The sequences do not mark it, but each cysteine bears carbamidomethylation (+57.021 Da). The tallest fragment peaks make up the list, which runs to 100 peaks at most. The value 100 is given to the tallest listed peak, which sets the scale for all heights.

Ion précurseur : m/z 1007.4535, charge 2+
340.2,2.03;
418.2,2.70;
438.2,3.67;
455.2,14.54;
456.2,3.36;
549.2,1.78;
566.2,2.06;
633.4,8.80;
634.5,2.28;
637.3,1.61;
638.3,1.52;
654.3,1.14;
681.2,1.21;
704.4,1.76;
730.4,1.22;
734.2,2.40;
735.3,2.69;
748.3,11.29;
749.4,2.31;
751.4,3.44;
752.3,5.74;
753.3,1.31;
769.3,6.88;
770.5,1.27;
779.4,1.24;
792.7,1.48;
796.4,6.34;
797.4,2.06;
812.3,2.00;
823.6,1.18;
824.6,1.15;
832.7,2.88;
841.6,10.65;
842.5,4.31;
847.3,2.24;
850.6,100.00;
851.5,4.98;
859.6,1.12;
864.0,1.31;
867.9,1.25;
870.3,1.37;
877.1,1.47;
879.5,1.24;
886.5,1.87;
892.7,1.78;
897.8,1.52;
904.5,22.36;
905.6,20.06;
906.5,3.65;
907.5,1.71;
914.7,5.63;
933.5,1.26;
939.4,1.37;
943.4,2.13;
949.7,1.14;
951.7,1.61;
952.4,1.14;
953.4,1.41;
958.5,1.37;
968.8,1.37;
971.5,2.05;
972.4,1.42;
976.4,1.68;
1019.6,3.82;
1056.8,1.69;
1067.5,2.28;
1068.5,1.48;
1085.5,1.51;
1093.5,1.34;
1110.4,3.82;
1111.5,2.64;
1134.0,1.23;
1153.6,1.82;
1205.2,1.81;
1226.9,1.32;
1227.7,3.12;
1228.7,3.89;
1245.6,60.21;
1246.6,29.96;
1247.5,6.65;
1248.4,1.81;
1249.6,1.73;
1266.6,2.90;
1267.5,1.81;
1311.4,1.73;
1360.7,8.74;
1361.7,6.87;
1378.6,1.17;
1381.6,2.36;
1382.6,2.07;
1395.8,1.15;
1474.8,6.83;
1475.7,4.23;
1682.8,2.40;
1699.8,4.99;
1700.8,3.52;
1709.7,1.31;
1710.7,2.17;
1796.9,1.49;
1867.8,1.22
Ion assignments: {"418.2": "y4", "633.4": "y6 +SQ", "748.3": "y7 +D", "904.5": "y9 +GV", "1019.6": "y10 +N[+0.9840]", "1245.6": "y12 +PE", "1360.7": "y13 +D", "1474.8": "y14 +N", "1699.8": "y16 +PQ", "850.6": "y16^2", "769.3": "b7", "1110.4": "b10 +PEN[+0.9840]", "1266.6": "b12 +GV", "1381.6": "b13 +D", "1227.7": "y12-H2O", "1228.7": "y12-NH3", "1682.8": "y16-NH3", "841.6": "y16-H2O^2", "751.4": "b7-H2O", "752.3": "b7-NH3", "634.5": "y6 M+1", "749.4": "y7 M+1", "753.3": "b7-NH3 M+1", "770.5": "b7 M+1", "1111.5": "b10 M+1", "1246.6": "y12 M+1", "1267.5": "b12 M+1", "1361.7": "y13 M+1", "1382.6": "b13 M+1", "1475.7": "y14 M+1", "1700.8": "y16 M+1"}
First choice: GEQPQNDPEN[+0.9840]GVDSQLSAK (prob. 98%)
Molecular formula: C81H128N24O36
Bonds covered: 9 of 18
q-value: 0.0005
From protein: Large ribosomal subunit protein uL22 (rplV, Q601K9)
Position in protein: 152-170
Precursor neutral mass: 2012.892 Da

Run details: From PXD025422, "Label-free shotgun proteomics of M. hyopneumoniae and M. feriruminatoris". The study's record names Mesomycoplasma hyopneumoniae 232 and Mycoplasma feriruminatoris. The digestion used trypsin. These are CID spectra acquired on LTQ Orbitrap Velos. Fragments were measured at unit resolution, so match them within 0.5 m/z.